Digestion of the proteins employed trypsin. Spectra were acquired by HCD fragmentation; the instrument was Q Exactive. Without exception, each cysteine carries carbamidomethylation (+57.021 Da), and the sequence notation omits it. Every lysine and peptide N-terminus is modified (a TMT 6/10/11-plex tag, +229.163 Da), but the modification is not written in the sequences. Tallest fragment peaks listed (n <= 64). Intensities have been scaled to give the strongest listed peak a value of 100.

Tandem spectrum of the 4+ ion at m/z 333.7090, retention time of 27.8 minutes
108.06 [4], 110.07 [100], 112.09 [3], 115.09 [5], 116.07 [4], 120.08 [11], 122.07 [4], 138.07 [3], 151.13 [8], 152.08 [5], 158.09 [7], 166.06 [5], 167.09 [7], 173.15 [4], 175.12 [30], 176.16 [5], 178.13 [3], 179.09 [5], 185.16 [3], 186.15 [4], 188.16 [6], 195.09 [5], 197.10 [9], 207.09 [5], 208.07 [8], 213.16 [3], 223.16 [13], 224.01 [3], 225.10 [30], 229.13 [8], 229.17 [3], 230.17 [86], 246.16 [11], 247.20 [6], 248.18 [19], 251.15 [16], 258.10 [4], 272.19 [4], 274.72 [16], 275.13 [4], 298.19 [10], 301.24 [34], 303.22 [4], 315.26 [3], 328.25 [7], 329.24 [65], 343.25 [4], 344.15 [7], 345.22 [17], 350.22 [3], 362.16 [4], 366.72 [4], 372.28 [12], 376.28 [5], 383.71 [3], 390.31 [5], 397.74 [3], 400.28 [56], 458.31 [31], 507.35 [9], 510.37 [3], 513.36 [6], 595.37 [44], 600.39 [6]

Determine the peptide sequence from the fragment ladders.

From precursor m/z 333.7090 and charge 4+, the neutral mass comes to 1330.807 Da.

Beginning at water plus a proton (19.018), read the y ions from the C-terminus:
y1 175.12: +156.10 = R
y2 246.16: +71.04 = A
y3 345.22: +99.06 = V
y4 458.31: +113.09 = L/I
y5 595.37: +137.06 = H
Difference between MH+ and the last y ion: 736.44 = a gap (residues unknown)

b-ion series, N-terminus onward, starting at 1.007 (a proton):
b1 329.24: +328.23 = V with the terminal +229.16
b2 400.28: +71.04 = A
b3 513.36: +113.08 = L/I
b4 600.39: +87.03 = S

The complement of y 595.37 lies 137.06 from b 600.39: H

The peptide VALSHHLVAR is the match, with a theoretical mass of 1330.804 Da. Telling L from I takes more than these masses.

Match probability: 0.99
Marked peaks:
110.07  imm H
112.09  imm R-NH3
158.09  y1-NH3
175.12  y1
185.16  int LV-CO
197.10  int SH-CO
207.09  int SH-H2O
213.16  int LV
223.16  int HL-CO
225.10  int SH
229.13  y2-NH3
230.17  whole tag
246.16  y2
251.15  int HL
275.13  int HH
298.19  y5 2+
301.24  a1
329.24  b1
344.15  int SHH-H2O
345.22  y3
350.22  int HLV
362.16  int SHH
366.72  y6 2+
372.28  a2
400.28  b2
458.31  y4
513.36  b3
595.37  y5
600.39  b4